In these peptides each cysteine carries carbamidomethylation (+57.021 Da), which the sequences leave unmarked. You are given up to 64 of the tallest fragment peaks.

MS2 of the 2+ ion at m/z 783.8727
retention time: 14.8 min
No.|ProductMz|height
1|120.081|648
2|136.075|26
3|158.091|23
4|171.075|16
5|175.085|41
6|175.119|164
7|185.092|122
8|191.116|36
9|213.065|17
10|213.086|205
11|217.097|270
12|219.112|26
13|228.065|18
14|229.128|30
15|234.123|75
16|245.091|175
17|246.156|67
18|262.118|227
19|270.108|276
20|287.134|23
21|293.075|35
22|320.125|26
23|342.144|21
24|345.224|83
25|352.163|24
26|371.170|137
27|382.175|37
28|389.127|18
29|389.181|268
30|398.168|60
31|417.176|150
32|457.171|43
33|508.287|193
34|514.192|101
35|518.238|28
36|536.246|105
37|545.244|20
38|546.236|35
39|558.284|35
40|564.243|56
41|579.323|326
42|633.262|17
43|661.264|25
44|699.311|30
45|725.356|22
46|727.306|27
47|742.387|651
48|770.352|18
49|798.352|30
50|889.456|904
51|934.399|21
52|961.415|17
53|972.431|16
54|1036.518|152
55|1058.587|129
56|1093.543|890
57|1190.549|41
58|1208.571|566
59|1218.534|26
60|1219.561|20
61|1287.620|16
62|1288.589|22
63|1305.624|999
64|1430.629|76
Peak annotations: 175.119 y1 | 246.156 y2 | 345.224 y3 | 508.287 y4 | 579.323 y5 | 742.387 y6 | 889.456 y7 | 1036.518 y8 | 1093.543 y9 | 1208.571 y10 | 1305.624 y11 | 262.118 b2 | 158.091 y1-NH3 | 229.128 y2-NH3 | 725.356 y6-NH3 | 1287.620 y11-H2O | 1288.589 y11-NH3 | 245.091 b2-NH3 | 342.144 b3-NH3 | 457.171 b4-NH3 | 514.192 b5-NH3 | 661.264 b6-NH3 | 234.123 a2 | 185.092 int PD-CO | 213.086 int PD | 270.108 int PDG | 320.125 int DGF | 352.163 int GFF | 382.175 int FYA | 398.168 int YAY | 417.176 int PDGF | 564.243 int PDGFF | 727.306 int PDGFFY | 120.081 immonium F | 136.075 immonium Y
Sequence: FNPDGFFYAYVAR [confident]
PTMs: none
Elemental formula: C77H99N17O19
Precursor error: +0.3 ppm
Explained intensity: 83%
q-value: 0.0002
Precursor neutral mass: 1565.731 Da
Residues the ladder does not order: F1-N2

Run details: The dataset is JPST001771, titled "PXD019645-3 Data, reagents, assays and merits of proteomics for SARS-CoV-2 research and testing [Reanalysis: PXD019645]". For digestion, trypsin was used. Instrument for these spectra: Orbitrap Fusion Lumos.